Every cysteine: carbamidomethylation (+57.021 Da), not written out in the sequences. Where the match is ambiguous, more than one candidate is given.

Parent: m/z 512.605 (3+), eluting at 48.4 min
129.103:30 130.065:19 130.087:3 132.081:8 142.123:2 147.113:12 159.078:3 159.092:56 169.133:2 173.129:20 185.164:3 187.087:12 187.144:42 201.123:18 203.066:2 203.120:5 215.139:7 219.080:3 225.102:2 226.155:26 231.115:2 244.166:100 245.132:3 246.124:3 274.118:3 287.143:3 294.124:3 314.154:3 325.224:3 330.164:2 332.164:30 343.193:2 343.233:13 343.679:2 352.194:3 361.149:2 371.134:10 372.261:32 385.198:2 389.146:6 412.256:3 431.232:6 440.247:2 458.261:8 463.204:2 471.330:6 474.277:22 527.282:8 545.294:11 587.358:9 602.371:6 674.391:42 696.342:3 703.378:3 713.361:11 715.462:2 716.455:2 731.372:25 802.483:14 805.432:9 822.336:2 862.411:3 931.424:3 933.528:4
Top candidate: KTIDSWMSIMVPK
Match probability: 99%
Taxon: Homo sapiens; Observed mass: 1534.793 Da; Order taken from the database: K1-I3, M10-V11
Ion assignments:
ion	m/z
y1 +K	147.11
y2 +P	244.17
y4 +MV	474.28
y5 +I	587.36
y6 +S	674.39
y7 +M	805.43
b3 +KTI	343.23
b4 +D	458.26
b5 +S	545.29
b6 +W	731.37
b7 +M	862.41
y1-H2O	129.10
y1-NH3	130.09
y2-H2O	226.16
b3-H2O	325.22
b4-H2O	440.25
b5-H2O	527.28
b6-H2O	713.36
a6	703.38
int SI-CO	173.13
int TI-CO	187.14
int SI	201.12
int DS	203.07
int MV-CO	203.12
int TI	215.14
int MS	219.08
int MV	231.12
int IM	245.13
int SW-CO	246.12
int SW	274.12
int MSI-H2O	314.15
int TID	330.16
int MSI	332.16
int DSW-H2O	371.13
int DSW	389.15
int SIMV	431.23
int MSIM	463.20
imm W	159.09

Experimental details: Source species: Homo sapiens. Fragmentation was done with HCD.